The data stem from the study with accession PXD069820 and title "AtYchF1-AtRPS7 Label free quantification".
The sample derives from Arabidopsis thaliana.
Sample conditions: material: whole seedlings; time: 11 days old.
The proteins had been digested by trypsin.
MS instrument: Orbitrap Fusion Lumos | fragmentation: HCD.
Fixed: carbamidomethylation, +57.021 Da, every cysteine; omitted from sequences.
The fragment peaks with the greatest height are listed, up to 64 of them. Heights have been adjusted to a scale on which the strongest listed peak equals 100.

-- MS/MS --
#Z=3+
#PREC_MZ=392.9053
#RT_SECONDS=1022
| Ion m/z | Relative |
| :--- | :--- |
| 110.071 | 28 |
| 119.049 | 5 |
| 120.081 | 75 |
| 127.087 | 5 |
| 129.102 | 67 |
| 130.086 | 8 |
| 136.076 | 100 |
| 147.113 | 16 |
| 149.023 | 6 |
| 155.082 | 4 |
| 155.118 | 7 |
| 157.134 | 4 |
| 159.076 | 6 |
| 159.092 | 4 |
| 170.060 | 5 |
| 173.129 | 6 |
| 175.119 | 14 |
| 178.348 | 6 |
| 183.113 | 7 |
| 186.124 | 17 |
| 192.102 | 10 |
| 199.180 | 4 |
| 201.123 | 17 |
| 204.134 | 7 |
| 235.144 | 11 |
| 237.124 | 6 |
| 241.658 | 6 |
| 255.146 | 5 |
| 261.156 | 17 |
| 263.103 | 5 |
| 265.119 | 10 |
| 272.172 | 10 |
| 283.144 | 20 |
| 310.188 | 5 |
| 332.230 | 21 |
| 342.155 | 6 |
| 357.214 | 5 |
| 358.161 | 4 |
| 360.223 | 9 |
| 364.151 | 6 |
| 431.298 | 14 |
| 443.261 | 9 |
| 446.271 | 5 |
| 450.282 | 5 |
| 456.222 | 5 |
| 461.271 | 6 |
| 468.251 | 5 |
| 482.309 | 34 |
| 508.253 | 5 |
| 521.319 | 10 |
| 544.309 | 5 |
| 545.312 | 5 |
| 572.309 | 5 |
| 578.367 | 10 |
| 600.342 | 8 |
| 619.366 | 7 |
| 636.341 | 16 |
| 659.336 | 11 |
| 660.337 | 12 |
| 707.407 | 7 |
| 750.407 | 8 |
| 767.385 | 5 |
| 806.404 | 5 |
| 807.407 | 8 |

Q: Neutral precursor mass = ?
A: M = (m/z − 1.00728) × 3 = 1175.694 Da.

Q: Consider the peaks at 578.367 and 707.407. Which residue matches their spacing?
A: Spacing 129.040 -> glutamate (E), residue mass 129.043.

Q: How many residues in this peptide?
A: It has 10 residues.

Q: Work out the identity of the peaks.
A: 120.081 -> immonium F, 129.102 -> y1-H2O, 130.086 -> y1-NH3, 147.113 -> y1, 332.230 -> y3, 357.214 -> b3, 431.298 -> y4, 578.367 -> y5, 707.407 -> y6

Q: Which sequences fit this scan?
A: LKDIEFVGKK
Conf.: 0.99

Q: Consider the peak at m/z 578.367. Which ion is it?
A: m/z 578.367 is identified as y5, representing the last 5 residues (FVGKK), charge 1+.

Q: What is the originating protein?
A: Obg-like ATPase 1 (YchF1, Q9SA73), residues 156 to 165.

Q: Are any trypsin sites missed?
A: It contains 2, located after K2 and K9.